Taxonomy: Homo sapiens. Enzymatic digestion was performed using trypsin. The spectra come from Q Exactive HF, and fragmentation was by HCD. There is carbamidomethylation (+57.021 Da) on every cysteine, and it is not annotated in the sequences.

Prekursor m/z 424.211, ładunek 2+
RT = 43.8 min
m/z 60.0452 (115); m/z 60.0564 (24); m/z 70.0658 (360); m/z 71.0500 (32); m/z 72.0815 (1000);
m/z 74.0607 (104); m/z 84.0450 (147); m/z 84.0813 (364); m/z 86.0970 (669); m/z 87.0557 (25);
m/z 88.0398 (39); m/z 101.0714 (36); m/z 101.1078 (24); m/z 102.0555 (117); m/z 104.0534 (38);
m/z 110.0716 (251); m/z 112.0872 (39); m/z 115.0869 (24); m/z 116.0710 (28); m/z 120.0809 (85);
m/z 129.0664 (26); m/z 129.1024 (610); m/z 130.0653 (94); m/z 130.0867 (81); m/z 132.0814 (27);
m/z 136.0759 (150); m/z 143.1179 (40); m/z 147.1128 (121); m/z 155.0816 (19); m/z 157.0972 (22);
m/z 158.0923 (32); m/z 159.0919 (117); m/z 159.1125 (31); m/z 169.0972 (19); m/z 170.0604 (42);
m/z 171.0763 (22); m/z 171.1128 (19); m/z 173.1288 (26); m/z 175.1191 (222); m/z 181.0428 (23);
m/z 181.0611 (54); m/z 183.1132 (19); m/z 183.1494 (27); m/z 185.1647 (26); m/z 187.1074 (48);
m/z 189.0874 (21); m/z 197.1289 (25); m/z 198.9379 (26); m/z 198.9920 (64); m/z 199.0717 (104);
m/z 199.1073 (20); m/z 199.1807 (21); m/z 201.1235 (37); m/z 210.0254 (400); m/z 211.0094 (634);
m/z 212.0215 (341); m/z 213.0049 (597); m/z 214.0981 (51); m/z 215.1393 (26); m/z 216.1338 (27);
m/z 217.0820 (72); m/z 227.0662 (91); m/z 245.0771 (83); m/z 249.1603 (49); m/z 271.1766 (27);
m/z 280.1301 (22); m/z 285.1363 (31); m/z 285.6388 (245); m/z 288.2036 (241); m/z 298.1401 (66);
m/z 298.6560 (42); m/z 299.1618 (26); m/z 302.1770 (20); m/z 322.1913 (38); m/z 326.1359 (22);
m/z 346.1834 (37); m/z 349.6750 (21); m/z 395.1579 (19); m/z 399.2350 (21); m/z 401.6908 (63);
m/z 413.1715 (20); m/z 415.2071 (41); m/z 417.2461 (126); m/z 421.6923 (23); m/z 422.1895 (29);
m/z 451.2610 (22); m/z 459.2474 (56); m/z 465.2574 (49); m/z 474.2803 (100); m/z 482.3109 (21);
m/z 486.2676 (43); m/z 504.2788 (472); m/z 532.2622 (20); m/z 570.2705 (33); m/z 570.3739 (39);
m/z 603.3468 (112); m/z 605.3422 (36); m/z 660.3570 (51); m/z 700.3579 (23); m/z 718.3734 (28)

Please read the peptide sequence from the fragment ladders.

Precursor m/z 424.211 at 2+ works out to 846.407 Da neutral mass.

Series: y; read from: C-terminus; start: water plus a proton (19.018):
y1 175.1191: +156.1013 = R
y2 288.2036: +113.0845 = L/I
y3 417.2461: +129.0425 = E
y4 504.2788: +87.0327 = S
y5 603.3468: +99.0680 = V
y6 718.3734: +115.0266 = D
What remains between the final y ion and the whole peptide (MH+)? 129.04 = E

Assigned peptide EDVSELR, theoretical mass 846.408 Da. The ladders do not distinguish L from I.

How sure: 99%
Fragment ions:
175.1191 y1
288.2036 y2
417.2461 y3
504.2788 y4
603.3468 y5
302.1770 y5(2+)
718.3734 y6
245.0771 b2
158.0923 y1-17
271.1766 y2-17
399.2350 y3-18
486.2676 y4-18
700.3579 y6-18
227.0662 b2-18
326.1359 b3-18
413.1715 b4-18
102.0555 a1
217.0820 a2
415.2071 prec-18(2+)
60.0452 imm S
72.0815 imm V
84.0450 imm E-18
86.0970 imm L/I
88.0398 imm D
112.0872 imm R-17